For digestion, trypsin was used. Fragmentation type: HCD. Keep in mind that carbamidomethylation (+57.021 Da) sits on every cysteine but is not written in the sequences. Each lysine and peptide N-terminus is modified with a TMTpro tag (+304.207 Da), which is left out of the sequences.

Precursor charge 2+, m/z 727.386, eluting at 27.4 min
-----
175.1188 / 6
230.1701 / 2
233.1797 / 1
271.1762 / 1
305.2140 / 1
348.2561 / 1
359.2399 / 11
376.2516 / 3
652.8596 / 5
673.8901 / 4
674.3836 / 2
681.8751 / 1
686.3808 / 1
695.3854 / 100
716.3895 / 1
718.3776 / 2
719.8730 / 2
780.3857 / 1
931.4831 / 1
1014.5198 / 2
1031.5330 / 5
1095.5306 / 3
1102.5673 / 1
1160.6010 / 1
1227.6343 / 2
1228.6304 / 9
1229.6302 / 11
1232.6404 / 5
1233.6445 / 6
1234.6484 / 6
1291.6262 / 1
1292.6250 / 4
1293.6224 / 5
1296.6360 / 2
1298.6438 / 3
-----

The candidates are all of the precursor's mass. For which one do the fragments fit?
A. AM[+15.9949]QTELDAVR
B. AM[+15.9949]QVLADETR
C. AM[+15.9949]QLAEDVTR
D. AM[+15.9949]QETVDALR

Answer: D, AM[+15.9949]QETVDALR. Count of matched b and y ions: 3 for A, 3 for B, 3 for C and 7 for D.

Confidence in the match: almost certain, 99%
What each peak is:
y1: 175.12
y2-NH3: 271.18
tag ion: 305.21
a1: 348.26
y3: 359.24
b1: 376.25
y6: 674.38
precursor-CH4SO 2+: 695.39
b4-CH4SO: 716.39
precursor-H2O 2+: 718.38
b4: 780.39
y8: 931.48
y9-CH4SO: 1014.52
b7-CH4SO: 1031.53
b7: 1095.53
b8-CH4SO: 1102.57